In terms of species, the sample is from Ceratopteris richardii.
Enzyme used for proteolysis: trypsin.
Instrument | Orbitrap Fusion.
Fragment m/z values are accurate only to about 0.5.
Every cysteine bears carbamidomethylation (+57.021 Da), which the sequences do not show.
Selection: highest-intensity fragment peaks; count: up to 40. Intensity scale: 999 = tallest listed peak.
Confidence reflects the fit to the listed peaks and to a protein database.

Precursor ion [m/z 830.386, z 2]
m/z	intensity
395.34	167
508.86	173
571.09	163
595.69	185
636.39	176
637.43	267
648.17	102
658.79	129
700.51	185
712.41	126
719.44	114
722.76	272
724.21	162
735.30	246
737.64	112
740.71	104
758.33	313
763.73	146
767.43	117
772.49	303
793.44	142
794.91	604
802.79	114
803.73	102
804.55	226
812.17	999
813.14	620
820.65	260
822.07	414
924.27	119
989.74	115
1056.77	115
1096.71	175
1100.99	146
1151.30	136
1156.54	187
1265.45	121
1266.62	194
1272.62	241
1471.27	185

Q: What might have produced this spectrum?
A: TDATDGYNSVQIGYR (confident)

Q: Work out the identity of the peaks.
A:
y3 395.34
y5 636.39
y6 735.30
y10 1156.54
b7 724.21
b12 1265.45

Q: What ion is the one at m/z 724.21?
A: Ion: b7. m/z: 724.21. Corresponds to the first 7 residues (TDATDGY), charge 1+.

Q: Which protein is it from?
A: Large ribosomal subunit protein uL3c (KP509_08G072800, A0A8T2U6U0), residues 117 to 131.